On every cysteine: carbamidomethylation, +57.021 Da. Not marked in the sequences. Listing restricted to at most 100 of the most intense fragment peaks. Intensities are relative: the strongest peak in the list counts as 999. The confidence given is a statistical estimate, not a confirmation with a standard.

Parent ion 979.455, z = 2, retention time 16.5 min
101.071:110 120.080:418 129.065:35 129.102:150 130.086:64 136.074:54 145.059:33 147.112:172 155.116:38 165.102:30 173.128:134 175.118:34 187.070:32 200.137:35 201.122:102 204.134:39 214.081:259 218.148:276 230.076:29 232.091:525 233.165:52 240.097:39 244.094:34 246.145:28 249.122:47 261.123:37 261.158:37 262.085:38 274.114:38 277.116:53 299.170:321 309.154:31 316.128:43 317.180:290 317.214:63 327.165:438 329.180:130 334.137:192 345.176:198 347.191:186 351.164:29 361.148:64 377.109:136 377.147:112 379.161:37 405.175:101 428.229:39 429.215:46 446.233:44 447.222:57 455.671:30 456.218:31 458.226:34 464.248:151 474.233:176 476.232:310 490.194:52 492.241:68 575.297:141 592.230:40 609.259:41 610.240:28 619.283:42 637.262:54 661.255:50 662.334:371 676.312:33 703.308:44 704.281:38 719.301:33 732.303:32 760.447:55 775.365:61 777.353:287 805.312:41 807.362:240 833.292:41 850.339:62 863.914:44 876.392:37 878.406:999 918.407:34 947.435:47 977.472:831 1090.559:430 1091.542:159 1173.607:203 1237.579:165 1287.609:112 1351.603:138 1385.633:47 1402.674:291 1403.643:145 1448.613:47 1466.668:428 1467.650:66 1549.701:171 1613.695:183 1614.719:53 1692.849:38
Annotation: [(147.11, "y1"), (218.15, "y2"), (347.19, "y3"), (476.23, "y4"), (575.30, "y5"), (662.33, "y6"), (777.35, "y7"), (878.41, "y8"), (977.47, "y9"), (1090.56, "y10"), (1237.58, "y11"), (676.31, "y12^2+"), (1466.67, "y13"), (807.36, "y14^2+"), (863.91, "y15^2+"), (145.06, "b2"), (232.09, "b3"), (345.18, "b4"), (492.24, "b5"), (129.10, "y1-18"), (130.09, "y1-17"), (200.14, "y2-18"), (201.12, "y2-17"), (329.18, "y3-18"), (458.23, "y4-18"), (775.37, "y14-64^2+"), (214.08, "b3-18"), (327.17, "b4-18"), (474.23, "b5-18"), (703.31, "b7-18"), (704.28, "b7-17"), (850.34, "b8-18"), (317.18, "a4"), (464.25, "a5"), (230.08, "int(N[Deamidated]N)"), (233.17, "int(IF-28)"), (261.12, "int(M[Oxidation]I)"), (261.16, "int(IF)"), (262.09, "int(NM[Oxidation])"), (377.11, "int(N[Deamidated]NM[Oxidation])"), (490.19, "int(N[Deamidated]NM[Oxidation]I)"), (120.08, "Imm-F")]
Match: SGSIFN[Deamidated]NM[Oxidation]IVTDSVEEAK (55%) / SGSIFNN[Deamidated]M[Oxidation]IVTDSVEEAK (45%)
Localization is not certain.
Protein: Calreticulin (crtA, Q23858) | Organism: Dictyostelium discoideum

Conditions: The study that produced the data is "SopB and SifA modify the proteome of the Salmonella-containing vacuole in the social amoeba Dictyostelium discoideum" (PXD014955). Species listed for the study: Dictyostelium discoideum and Salmonella enterica subsp. enterica serovar Typhimurium str. 14028S. Recorded for this sample: fraction: gel slice 5. Proteolytic enzyme: trypsin. The peptide ions were fragmented by HCD; the mass spectrometer was Q Exactive.